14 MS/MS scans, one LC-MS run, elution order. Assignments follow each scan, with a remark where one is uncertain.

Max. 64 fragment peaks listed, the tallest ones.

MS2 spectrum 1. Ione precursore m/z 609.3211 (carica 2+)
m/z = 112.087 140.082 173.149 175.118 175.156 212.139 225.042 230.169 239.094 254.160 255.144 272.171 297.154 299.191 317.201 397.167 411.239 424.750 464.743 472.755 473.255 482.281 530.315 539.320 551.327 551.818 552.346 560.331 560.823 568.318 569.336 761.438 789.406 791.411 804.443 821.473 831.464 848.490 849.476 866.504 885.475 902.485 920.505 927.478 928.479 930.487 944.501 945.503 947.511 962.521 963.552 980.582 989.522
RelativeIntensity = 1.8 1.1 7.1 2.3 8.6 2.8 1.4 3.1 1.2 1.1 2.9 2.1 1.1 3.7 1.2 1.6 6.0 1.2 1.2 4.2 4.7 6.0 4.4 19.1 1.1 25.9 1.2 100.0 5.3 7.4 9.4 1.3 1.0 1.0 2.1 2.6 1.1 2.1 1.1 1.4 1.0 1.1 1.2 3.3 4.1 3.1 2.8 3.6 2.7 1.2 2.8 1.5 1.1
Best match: [TMT6plex]-S[Phospho]PRPAQPR
Conf.: high
Modified residues: a TMT 6/10/11-plex tag on the N-terminus and phosphorylation on S1
Peaks accounted for:
175.12 y_1
272.17 y_2
568.32 y_5
821.47 y_7
411.24 y_7^2
397.17 b_1
254.16 y_2-H2O
255.14 y_2-NH3
804.44 y_7-NH3
552.35 b_3-H3PO4
848.49 b_6-H3PO4
424.75 b_6-H3PO4^2
560.33 prec-H3PO4^2
297.15 internal PAQ
112.09 imm(R-NH3)
230.17 tag ion

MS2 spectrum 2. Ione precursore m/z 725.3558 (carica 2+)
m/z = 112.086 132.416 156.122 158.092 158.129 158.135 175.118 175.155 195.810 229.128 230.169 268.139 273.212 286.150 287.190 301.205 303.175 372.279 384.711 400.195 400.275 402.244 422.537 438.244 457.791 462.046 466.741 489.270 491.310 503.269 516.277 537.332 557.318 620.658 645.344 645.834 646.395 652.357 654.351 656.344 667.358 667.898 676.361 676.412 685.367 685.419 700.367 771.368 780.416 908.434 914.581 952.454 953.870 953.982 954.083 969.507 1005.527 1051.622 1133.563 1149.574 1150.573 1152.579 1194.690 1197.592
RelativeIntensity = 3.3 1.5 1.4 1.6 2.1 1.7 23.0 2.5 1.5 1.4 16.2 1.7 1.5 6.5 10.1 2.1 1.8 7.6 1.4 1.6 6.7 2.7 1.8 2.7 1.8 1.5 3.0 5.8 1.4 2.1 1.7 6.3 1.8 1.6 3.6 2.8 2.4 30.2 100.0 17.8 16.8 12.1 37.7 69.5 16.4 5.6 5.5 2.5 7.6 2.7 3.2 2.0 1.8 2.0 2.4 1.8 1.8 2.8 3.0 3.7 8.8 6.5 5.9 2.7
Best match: [TMT6plex]-GLHDQT[Phospho]SVQR
Conf.: fairly high
Other candidates: [TMT6plex]-GLHDQTS[Phospho]VQR, very low
Same sequence; the site is what is uncertain.
Modified residues: a TMT 6/10/11-plex tag on the N-terminus and phosphorylation on T6
Peaks accounted for for the first candidate:
175.12 y_1
303.18 y_2
402.24 y_3
489.27 y_4
287.19 b_1
400.28 b_2
537.33 b_3
652.36 b_4
780.42 b_5
158.09 y_1-NH3
286.15 y_2-NH3
700.37 y_6-H3PO4
952.45 y_8-H3PO4
372.28 a_2
676.36 prec-H3PO4^2
112.09 imm(R-NH3)
230.17 tag ion

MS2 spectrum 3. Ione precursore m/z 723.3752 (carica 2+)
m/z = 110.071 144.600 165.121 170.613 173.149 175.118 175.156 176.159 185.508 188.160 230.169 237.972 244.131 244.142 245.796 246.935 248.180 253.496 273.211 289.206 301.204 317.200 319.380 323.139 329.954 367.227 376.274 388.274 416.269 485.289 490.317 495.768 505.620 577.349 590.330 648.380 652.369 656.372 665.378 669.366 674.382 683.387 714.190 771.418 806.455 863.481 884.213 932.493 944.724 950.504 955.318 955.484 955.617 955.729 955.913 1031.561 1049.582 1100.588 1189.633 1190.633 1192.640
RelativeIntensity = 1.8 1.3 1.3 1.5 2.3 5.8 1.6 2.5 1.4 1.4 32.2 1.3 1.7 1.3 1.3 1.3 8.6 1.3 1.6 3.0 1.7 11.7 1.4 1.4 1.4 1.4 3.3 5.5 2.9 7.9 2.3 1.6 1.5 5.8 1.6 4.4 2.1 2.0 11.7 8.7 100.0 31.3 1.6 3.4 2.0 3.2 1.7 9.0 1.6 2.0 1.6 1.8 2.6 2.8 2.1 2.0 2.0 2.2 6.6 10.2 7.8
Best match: [TMT6plex]-SVS[Phospho]GGTASGGK[TMT6plex]
Conf.: high
Modified residues: a TMT 6/10/11-plex tag on the N-terminus, phosphorylation on S3 and a TMT 6/10/11-plex tag on K11
Peaks accounted for:
376.27 y_1
490.32 y_3
577.35 y_4
648.38 y_5
806.46 y_7
863.48 y_8
317.20 b_1
416.27 b_2
932.49 y_9-H3PO4
1031.56 y_10-H3PO4
485.29 b_3-H3PO4
771.42 b_7-H3PO4
289.21 a_1
388.27 a_2
674.38 prec-H3PO4^2
230.17 tag ion

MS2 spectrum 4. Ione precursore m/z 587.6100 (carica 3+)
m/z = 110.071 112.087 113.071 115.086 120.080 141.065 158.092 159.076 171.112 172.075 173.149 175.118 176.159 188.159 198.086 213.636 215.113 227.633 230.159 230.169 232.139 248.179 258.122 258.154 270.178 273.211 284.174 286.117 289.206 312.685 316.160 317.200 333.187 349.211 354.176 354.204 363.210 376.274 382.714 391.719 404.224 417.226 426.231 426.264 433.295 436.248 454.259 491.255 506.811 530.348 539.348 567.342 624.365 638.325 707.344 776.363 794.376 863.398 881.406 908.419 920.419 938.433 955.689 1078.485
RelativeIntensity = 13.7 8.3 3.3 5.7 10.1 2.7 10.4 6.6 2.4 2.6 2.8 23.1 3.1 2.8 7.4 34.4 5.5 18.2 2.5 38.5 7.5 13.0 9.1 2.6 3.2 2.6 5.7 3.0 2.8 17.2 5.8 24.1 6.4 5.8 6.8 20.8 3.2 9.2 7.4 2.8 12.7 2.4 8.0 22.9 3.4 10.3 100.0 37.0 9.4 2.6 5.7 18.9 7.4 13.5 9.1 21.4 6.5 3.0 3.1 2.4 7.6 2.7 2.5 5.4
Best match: [TMT6plex]-SHLGTGSSS[Phospho]FSATGR
Conf.: medium
Other candidates: [TMT6plex]-SHLGTGS[Phospho]SSFSATGR, very low; [TMT6plex]-SHLGTGSS[Phospho]SFSATGR, very low
Same sequence; the site is what is uncertain.
Peaks accounted for for the first candidate:
175.12 y_1
232.14 y_2
333.19 y_3
404.22 y_4
491.26 y_5
638.33 y_6
317.20 b_1
454.26 b_2
227.63 b_2^2
567.34 b_3
284.17 b_3^2
624.37 b_4
312.69 b_4^2
363.21 b_5^2
391.72 b_6^2
158.09 y_1-NH3
215.11 y_2-NH3
316.16 y_3-NH3
707.34 y_7-H3PO4
354.18 y_7-H3PO4^2
794.38 y_8-H3PO4
881.41 y_9-H3PO4
938.43 y_10-H3PO4
436.25 b_2-H2O
354.20 b_5-H2O^2
382.71 b_6-H2O^2
426.23 b_7-H2O^2
289.21 a_1
426.26 a_2
539.35 a_3
141.07 internal GT-H2O
159.08 internal GT
171.11 internal LG
110.07 imm(H)
112.09 imm(R-NH3)
120.08 imm(F)
230.17 tag ion

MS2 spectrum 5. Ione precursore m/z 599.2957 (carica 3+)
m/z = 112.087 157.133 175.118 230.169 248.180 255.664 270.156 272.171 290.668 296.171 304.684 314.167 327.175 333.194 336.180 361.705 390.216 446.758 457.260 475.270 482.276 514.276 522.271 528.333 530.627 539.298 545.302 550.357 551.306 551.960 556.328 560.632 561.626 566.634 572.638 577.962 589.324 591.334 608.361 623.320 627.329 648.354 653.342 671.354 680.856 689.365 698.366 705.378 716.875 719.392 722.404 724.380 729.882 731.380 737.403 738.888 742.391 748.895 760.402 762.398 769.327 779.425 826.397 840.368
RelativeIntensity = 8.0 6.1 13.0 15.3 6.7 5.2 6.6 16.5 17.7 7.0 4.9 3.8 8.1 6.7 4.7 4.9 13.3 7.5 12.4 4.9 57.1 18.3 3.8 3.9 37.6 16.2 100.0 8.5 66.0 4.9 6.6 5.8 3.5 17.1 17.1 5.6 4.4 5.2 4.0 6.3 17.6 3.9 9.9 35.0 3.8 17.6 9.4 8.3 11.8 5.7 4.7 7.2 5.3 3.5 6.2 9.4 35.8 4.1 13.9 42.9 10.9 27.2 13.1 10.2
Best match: [TMT6plex]-GTS[Phospho]VDAIGGGPM[Oxidation]RPR
Conf.: low
Other candidates: [TMT6plex]-GT[Phospho]SVDAIGGGPM[Oxidation]RPR, very low
Same sequence; the site is what is uncertain.
Peaks accounted for for the first candidate:
175.12 y_1
272.17 y_2
514.28 y_10^2
769.33 b_5
840.37 b_6
608.36 y_5-CH4SO
722.40 y_7-CH4SO
779.43 y_8-CH4SO
826.40 y_8-NH3
482.28 y_10-CH4SO^2
457.26 b_3-H3PO4
556.33 b_4-H3PO4
671.35 b_5-H3PO4
742.39 b_6-H3PO4
762.40 b_14-H3PO4^2
566.63 prec-H3PO4^3
577.96 prec-CH4SO^3
112.09 imm(R-NH3)
230.17 tag ion

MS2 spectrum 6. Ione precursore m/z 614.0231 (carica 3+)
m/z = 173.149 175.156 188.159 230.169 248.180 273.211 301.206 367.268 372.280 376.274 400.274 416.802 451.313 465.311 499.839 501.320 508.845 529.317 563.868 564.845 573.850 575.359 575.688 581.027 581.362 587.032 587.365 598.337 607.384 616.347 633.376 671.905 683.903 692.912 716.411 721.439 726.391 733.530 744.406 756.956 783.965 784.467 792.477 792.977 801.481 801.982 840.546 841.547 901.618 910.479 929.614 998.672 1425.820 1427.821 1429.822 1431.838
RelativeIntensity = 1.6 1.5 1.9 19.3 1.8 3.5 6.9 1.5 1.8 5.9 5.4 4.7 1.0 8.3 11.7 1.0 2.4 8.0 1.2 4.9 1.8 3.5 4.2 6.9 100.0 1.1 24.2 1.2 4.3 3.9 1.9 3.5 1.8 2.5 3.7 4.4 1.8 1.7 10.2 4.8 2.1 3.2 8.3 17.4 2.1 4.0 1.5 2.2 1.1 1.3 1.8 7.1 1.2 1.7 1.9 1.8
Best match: [TMT6plex]-AVESQPS[Phospho]VK[TMT6plex]K[TMT6plex]
Conf.: high
Modified residues: a TMT 6/10/11-plex tag on the N-terminus, phosphorylation on S7, a TMT 6/10/11-plex tag on K9 and a TMT 6/10/11-plex tag on K10
Peaks accounted for:
376.27 y_1
733.53 y_2
367.27 y_2^2
416.80 y_3^2
301.21 b_1
400.27 b_2
529.32 b_3
616.35 b_4
744.41 b_5
901.62 y_4-H3PO4
451.31 y_4-H3PO4^2
998.67 y_5-H3PO4
499.84 y_5-H3PO4^2
563.87 y_6-H3PO4^2
607.38 y_7-H3PO4^2
671.91 y_8-H3PO4^2
721.44 y_9-H3PO4^2
598.34 b_4-H2O
726.39 b_5-H2O
910.48 b_7-H3PO4
683.90 b_9-H3PO4^2
273.21 a_1
372.28 a_2
501.32 a_3
716.41 a_5
581.36 prec-H3PO4^3
230.17 tag ion

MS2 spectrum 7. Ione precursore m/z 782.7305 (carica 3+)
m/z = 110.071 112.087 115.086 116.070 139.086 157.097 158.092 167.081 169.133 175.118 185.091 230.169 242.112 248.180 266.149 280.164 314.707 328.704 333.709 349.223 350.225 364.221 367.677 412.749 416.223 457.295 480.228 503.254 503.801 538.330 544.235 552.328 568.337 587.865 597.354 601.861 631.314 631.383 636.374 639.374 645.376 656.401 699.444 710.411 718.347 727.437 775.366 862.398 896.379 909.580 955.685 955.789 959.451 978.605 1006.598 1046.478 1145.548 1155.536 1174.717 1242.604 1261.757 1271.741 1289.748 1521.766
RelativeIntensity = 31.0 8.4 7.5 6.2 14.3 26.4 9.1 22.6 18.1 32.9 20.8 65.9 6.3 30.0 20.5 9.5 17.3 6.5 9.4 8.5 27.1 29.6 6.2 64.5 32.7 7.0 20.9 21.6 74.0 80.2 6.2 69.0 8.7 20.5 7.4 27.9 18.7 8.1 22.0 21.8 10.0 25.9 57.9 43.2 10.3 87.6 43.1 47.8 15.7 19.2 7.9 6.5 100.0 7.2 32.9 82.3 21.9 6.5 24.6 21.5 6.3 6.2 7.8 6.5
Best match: [TMT6plex]-RAGAAAPLS[Phospho]PVSPSGSGASPSGR
Conf.: high
Modified residues: a TMT 6/10/11-plex tag on the N-terminus and phosphorylation on S9
Peaks accounted for:
175.12 y_1
416.22 y_4
503.25 y_5
631.31 y_7
718.35 y_8
775.37 y_9
862.40 y_10
959.45 y_11
480.23 y_11^2
1046.48 y_12
1145.55 y_13
1242.60 y_14
656.40 b_5
328.70 b_5^2
727.44 b_6
364.22 b_6^2
412.75 b_7^2
158.09 y_1-NH3
1521.77 y_17-H3PO4
568.34 b_4-NH3
639.37 b_5-NH3
710.41 b_6-NH3
1006.60 b_9-H3PO4
503.80 b_9-H3PO4^2
552.33 b_10-H3PO4^2
601.86 b_11-H3PO4^2
1289.75 b_12-H3PO4
645.38 b_12-H3PO4^2
699.44 a_6
157.10 internal SP-CO
167.08 internal SP-H2O
185.09 internal SP
242.11 internal PSG
112.09 imm(R-NH3)
230.17 tag ion

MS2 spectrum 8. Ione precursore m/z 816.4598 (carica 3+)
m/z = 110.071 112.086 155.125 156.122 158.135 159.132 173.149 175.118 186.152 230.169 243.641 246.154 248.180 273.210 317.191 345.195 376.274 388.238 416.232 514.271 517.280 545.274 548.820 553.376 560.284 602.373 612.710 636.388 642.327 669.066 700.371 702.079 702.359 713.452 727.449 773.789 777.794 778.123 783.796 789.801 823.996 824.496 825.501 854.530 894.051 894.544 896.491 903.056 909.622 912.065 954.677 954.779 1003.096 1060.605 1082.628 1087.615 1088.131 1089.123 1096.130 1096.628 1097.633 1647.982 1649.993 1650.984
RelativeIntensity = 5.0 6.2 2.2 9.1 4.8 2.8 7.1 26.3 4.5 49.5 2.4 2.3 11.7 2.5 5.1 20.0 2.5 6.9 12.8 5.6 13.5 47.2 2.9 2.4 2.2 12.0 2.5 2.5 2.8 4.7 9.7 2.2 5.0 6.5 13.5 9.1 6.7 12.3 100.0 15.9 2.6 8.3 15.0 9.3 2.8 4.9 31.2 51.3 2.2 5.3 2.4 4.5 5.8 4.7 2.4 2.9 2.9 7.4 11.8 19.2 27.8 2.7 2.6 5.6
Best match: [TMT6plex]-DAEPPK[TMT6plex]K[TMT6plex]PVSVAGS[Phospho]AAR
Conf.: fairly high
Other candidates: [TMT6plex]-DAEPPK[TMT6plex]K[TMT6plex]PVS[Phospho]VAGSAAR, very low
Same sequence; the site is what is uncertain.
Modified residues: a TMT 6/10/11-plex tag on the N-terminus, a TMT 6/10/11-plex tag on K6, a TMT 6/10/11-plex tag on K7 and phosphorylation on S14
Peaks accounted for for the first candidate:
175.12 y_1
246.15 y_2
317.19 y_3
345.20 b_1
416.23 b_2
545.27 b_3
642.33 b_4
1096.63 b_6
548.82 b_6^2
727.45 b_7^2
825.50 b_9^2
514.27 y_6-H3PO4
700.37 y_8-H3PO4
896.49 y_10-H3PO4
854.53 y_13-H3PO4^2
903.06 y_14-H3PO4^2
1003.10 y_16-H3PO4^2
1088.13 b_16-H3PO4^2
388.24 a_2
517.28 a_3
783.80 prec-H3PO4^3
909.62 internal PPK[TMT6plex]K[TMT6plex]
112.09 imm(R-NH3)
230.17 tag ion

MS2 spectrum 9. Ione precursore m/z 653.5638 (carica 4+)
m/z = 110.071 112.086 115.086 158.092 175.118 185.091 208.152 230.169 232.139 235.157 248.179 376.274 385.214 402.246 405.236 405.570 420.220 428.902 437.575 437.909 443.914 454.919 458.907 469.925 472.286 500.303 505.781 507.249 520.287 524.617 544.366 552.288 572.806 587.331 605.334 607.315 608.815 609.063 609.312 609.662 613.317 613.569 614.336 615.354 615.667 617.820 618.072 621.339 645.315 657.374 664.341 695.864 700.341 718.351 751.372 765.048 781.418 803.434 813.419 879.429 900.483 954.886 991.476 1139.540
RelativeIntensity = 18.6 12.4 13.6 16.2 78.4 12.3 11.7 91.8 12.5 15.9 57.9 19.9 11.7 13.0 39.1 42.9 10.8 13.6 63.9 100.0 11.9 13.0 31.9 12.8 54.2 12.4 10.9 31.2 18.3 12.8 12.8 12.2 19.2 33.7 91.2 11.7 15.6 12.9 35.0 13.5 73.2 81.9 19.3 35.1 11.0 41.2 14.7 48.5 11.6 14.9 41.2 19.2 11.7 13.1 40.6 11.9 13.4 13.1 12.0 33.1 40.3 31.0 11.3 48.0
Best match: [TMT6plex]-M[Oxidation]RPSTARPYS[Phospho]PYQSGSPTFR
Conf.: medium
Other candidates: [TMT6plex]-M[Oxidation]RPS[Phospho]TARPYSPYQSGSPTFR, very low; [TMT6plex]-M[Oxidation]RPST[Phospho]ARPYSPYQSGSPTFR, very low
Same sequence; the site is what is uncertain.
Peaks accounted for for the first candidate:
175.12 y_1
520.29 y_4
607.32 y_5
664.34 y_6
751.37 y_7
879.43 y_8
1139.54 y_10
158.09 y_1-NH3
112.09 imm(R-NH3)
230.17 tag ion

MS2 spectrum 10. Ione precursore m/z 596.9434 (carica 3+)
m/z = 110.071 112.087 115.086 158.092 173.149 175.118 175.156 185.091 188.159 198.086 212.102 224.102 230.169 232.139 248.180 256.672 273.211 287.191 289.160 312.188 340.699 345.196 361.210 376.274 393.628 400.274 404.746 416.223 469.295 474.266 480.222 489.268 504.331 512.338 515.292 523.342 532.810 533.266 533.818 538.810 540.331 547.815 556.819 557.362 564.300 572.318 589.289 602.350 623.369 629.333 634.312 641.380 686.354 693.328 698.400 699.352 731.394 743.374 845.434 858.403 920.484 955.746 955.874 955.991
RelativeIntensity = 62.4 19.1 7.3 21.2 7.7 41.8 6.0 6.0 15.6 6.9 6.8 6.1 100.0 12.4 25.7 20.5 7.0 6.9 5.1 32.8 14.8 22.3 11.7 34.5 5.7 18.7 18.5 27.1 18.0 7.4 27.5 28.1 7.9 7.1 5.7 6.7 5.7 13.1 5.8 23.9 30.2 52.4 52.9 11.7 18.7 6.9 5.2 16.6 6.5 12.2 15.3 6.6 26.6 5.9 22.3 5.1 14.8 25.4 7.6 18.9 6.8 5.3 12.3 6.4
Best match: [TMT6plex]-GLS[Phospho]ATGADGGGGVTM[Oxidation]GR
Conf.: fairly high
Other candidates: [TMT6plex]-GLSAT[Phospho]GADGGGGVTM[Oxidation]GR, very low
Same sequence; the site is what is uncertain.
Modified residues: a TMT 6/10/11-plex tag on the N-terminus, phosphorylation on S3 and oxidation on M15
Peaks accounted for for the first candidate:
175.12 y_1
232.14 y_2
480.22 y_4
693.33 y_7
287.19 b_1
400.27 b_2
158.09 y_1-NH3
416.22 y_4-CH4SO
515.29 y_5-CH4SO
629.33 y_7-CH4SO
686.35 y_8-CH4SO
743.37 y_9-CH4SO
858.40 y_10-CH4SO
469.30 b_3-H3PO4
540.33 b_4-H3PO4
641.38 b_5-H3PO4
698.40 b_6-H3PO4
112.09 imm(R-NH3)
230.17 tag ion

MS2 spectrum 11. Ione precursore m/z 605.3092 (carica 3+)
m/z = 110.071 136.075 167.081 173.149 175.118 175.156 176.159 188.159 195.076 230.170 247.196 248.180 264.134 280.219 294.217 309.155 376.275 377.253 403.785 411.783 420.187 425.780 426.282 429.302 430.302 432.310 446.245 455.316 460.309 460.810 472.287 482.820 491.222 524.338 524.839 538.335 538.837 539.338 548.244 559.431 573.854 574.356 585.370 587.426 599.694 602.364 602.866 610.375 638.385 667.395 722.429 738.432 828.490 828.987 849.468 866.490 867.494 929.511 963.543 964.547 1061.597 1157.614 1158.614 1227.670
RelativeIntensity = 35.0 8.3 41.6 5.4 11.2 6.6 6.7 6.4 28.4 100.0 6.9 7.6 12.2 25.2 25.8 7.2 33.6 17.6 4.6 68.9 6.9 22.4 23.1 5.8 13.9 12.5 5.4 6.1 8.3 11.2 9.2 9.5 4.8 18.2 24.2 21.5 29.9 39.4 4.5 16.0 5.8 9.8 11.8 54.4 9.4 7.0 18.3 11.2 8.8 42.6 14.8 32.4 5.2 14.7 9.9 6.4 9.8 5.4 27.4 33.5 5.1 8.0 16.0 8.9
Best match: [TMT6plex]-TS[Phospho]LDASAHHLSPLR
Conf.: very low
Other candidates: [TMT6plex]-T[Phospho]SLDASAHHLSPLR, very low; [TMT6plex]-TSLDAS[Phospho]AHHLSPLR, very low
Same sequence; the site is what is uncertain.
Peaks accounted for for the first candidate:
175.12 y_1
472.29 y_4
585.37 y_5
722.43 y_6
110.07 imm(H)
230.17 tag ion

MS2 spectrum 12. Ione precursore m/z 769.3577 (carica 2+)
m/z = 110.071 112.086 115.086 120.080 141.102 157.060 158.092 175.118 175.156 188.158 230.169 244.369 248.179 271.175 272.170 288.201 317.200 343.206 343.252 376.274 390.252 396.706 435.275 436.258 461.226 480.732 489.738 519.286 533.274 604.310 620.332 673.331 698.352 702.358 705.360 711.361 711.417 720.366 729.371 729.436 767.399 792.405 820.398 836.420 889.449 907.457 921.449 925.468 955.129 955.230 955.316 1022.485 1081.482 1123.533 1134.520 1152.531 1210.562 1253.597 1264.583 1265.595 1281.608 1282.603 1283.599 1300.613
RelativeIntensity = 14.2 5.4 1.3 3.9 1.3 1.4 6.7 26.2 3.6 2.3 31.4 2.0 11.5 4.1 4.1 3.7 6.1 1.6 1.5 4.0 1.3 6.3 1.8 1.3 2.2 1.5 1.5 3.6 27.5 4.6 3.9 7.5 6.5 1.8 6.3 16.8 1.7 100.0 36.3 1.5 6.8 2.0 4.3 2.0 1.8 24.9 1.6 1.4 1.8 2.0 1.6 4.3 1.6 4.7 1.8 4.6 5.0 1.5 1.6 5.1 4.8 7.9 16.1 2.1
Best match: [TMT6plex]-STDAS[Phospho]FTGSSLR
Conf.: high
Modified residues: a TMT 6/10/11-plex tag on the N-terminus and phosphorylation on S5
Peaks accounted for:
175.12 y_1
288.20 y_2
519.29 y_5
620.33 y_6
767.40 y_7
317.20 b_1
533.27 b_3
604.31 b_4
158.09 y_1-NH3
271.18 y_2-NH3
836.42 y_8-H3PO4
907.46 y_9-H3PO4
1022.49 y_10-H3PO4
1123.53 y_11-H3PO4
673.33 b_5-H3PO4
820.40 b_6-H3PO4
921.45 b_7-H3PO4
1152.53 b_10-H3PO4
390.25 a_2
720.37 prec-H3PO4^2
112.09 imm(R-NH3)
120.08 imm(F)
230.17 tag ion

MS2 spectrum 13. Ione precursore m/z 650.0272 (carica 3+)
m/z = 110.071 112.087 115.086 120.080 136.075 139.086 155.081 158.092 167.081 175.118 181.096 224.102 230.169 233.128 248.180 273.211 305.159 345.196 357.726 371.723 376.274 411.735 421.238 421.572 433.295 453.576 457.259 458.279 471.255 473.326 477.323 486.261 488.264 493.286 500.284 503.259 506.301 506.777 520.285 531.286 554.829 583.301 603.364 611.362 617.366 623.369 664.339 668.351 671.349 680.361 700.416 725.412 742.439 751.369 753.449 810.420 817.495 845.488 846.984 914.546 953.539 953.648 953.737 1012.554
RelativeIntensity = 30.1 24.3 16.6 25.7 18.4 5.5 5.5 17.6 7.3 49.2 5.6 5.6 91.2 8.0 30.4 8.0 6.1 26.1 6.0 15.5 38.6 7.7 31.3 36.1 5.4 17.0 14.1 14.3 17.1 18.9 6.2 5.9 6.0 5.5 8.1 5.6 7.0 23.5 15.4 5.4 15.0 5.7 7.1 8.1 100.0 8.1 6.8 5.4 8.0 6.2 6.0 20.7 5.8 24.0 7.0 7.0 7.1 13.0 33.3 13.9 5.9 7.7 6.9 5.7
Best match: [TMT6plex]-DLQRPPPST[Phospho]GLTK[TMT6plex]
Conf.: low
Other candidates: [TMT6plex]-DLQRPPPS[Phospho]TGLTK[TMT6plex], very low; [TMT6plex]-DLQRPPPSTGLT[Phospho]K[TMT6plex], very low
Same sequence; the site is what is uncertain.
Peaks accounted for for the first candidate:
376.27 y_1
477.32 y_2
345.20 b_1
458.28 b_2
742.44 b_4
371.72 b_4^2
817.50 y_6-H3PO4
914.55 y_7-H3PO4
506.30 y_8-H3PO4^2
554.83 y_9-H3PO4^2
753.45 y_12-H3PO4^2
725.41 b_4-NH3
411.74 b_5-NH3^2
617.37 prec-H3PO4^3
112.09 imm(R-NH3)
230.17 tag ion

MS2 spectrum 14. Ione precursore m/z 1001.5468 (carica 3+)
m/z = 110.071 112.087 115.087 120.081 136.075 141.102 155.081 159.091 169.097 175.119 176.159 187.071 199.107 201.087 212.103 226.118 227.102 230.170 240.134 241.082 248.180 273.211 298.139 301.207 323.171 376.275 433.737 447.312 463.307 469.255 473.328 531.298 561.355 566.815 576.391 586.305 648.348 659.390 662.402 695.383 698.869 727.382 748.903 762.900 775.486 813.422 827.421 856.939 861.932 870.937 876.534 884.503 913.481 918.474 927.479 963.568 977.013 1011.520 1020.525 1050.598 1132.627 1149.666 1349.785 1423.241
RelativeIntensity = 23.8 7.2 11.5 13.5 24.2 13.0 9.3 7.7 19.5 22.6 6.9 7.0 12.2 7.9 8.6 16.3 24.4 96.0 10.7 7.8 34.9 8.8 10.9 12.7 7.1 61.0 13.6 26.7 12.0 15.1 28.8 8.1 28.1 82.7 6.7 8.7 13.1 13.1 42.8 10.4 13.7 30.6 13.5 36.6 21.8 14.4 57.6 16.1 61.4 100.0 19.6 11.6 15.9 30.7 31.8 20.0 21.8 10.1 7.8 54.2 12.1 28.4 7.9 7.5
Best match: [TMT6plex]-ATEK[TMT6plex]EDYTGAESIVSSTLTNAK[TMT6plex]
Conf.: high
Modified residues: a TMT 6/10/11-plex tag on the N-terminus, a TMT 6/10/11-plex tag on K4 and a TMT 6/10/11-plex tag on K22
Peaks accounted for:
376.28 y_1
447.31 y_2
561.36 y_3
662.40 y_4
775.49 y_5
876.53 y_6
963.57 y_7
1050.60 y_8
1149.67 y_9
1349.79 y_11
301.21 b_1
531.30 b_3
1132.63 b_6
566.82 b_6^2
648.35 b_7^2
698.87 b_8^2
727.38 b_9^2
762.90 b_10^2
827.42 b_11^2
870.94 b_12^2
927.48 b_13^2
977.01 b_14^2
1020.53 b_15^2
861.93 b_12-H2O^2
918.47 b_13-H2O^2
1011.52 b_15-H2O^2
273.21 a_1
201.09 internal AE
136.08 imm(Y)
230.17 tag ion

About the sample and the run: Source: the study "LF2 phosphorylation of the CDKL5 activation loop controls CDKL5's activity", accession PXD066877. Organism of origin: Chlamydomonas reinhardtii. Recorded for this sample: method: TMT 6-plex, Q Exactive Plus. Protein cleavage by trypsin. The spectra were recorded with HCD fragmentation.